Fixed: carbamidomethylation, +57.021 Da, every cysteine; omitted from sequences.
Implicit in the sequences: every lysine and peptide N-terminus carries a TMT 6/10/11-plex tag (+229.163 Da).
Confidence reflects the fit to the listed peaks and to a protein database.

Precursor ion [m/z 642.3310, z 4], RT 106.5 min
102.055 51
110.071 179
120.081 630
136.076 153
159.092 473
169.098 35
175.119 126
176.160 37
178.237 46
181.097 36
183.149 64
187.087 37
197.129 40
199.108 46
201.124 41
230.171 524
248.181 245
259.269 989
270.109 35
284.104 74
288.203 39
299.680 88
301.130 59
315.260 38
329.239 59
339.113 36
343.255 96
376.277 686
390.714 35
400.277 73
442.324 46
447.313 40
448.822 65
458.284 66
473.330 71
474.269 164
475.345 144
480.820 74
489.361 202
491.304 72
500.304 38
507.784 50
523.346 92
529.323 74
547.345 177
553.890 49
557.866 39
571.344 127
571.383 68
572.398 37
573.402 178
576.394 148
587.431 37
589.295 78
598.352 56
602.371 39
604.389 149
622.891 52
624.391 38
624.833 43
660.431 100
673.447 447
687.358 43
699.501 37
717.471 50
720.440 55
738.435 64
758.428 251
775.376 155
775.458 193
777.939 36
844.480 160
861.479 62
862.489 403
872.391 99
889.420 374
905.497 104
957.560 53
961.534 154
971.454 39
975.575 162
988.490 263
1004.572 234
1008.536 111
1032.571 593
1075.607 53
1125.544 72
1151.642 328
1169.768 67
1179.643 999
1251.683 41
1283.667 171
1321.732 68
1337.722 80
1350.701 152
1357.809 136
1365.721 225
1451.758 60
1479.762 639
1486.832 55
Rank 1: RPDYISAFWNVVNWDEVAR
Probability: 99%
Runners-up: none close
Cleavages seen: 12 of 18
Source protein: Superoxide dismutase [Mn] (sodA, P54375)
Residues: 178-196
Residues whose order the peaks leave open: R1-D3, Y4-S6, E16-A18
Fragment matches: y_1 (175.12); y_4 (474.27); y_5 (589.30); y_6 (775.38); y_7 (889.42); y_8 (988.49); b_3 (598.35); b_3²⁺ (299.68); b_6 (961.53); b_7 (1032.57); b_8 (1179.64); b_9 (1365.72); b_10 (1479.76); y_7-NH3 (872.39); y_8-NH3 (971.45); b_7-H2O²⁺ (507.78); a_7 (1004.57); a_8 (1151.64); a_9 (1337.72); precursor²⁺ (1283.67); immonium E (102.06); immonium F (120.08); immonium Y (136.08); immonium W (159.09); whole tag (230.17)
Looks chimeric with: LATNEFVAMLDLK [z=3] - y_1 (376.28); y_2 (489.36); y_3 (604.39); y_4 (717.47); b_5 (758.43); b_6 (905.50); b_8 (1075.61)

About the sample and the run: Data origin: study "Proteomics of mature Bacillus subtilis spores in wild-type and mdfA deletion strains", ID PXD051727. The sample was prepared from Bacillus subtilis PY79. Recorded for this sample: strain: PY79; material: mature spores; extract: high pH reversed-phase peptide fraction; fraction: 6. For digestion, trypsin was used. The mass spectrometer was Orbitrap Fusion.